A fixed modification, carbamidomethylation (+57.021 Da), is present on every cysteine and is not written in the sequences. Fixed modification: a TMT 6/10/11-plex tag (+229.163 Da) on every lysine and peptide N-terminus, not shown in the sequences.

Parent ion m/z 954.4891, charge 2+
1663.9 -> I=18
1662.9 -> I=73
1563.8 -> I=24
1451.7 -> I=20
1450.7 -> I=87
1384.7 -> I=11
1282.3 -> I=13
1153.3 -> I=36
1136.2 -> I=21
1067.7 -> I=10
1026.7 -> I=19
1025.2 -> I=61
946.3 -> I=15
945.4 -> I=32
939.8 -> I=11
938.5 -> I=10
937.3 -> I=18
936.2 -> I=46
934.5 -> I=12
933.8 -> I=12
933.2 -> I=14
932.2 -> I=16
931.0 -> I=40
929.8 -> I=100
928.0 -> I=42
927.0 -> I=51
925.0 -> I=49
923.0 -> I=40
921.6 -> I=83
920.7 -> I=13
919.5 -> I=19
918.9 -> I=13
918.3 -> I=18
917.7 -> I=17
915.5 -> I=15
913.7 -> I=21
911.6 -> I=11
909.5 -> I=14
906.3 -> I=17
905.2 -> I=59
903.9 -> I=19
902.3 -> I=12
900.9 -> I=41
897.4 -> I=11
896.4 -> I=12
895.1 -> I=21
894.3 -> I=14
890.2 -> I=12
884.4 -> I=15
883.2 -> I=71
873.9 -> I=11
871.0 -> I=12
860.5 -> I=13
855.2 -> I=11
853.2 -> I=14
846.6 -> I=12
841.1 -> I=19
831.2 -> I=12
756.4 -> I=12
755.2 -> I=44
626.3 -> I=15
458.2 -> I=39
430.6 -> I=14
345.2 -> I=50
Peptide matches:
* DLPAEQPGSFLYDAR, 0.99
Theoretical neutral mass: 1906.9628 Da; Backbone bonds with an ion: 7 of 14; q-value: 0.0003; Source protein: Semaphorin-4C (SEMA4C, Q9C0C4); Protein positions: 594-608; Taxon: Homo sapiens; Residues the ladder does not order: P3-A4, P7-L11, Y12-D13, A14-R15
Fragment ions:
| m/z | ion |
|---|---|
| 345.2 | b1 |
| 458.2 | b2 |
| 626.3 | b4 |
| 755.2 | b5 |
| 756.4 | b5 M+1 |
| 853.2 | y7-H2O |
| 883.2 | b6 |
| 884.4 | b6 M+1 |
| 945.4 | p-H2O 2+ |
| 1025.2 | y9 |
| 1153.3 | y10 |
| 1282.3 | y11 |
| 1384.7 | b11 |
| 1450.7 | y13 |
| 1451.7 | y13 M+1 |
| 1563.8 | y14 |
| 1662.9 | b13 |
| 1663.9 | b13 M+1 |

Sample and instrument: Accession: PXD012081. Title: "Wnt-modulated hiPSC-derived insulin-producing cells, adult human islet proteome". Taxonomy: Homo sapiens. Sample conditions: run type: fraction series; material: hiPSC-derived pancreatic endocrine cells and adult pancreatic islets (mixed in TMT pool); extract: basic pH reversed-phase peptide fraction. Peptides were produced with trypsin as the protease. For these measurements the instrument was Orbitrap Fusion and fragmentation was done by CID. Low-resolution MS/MS; allow 0.5 m/z on fragment masses.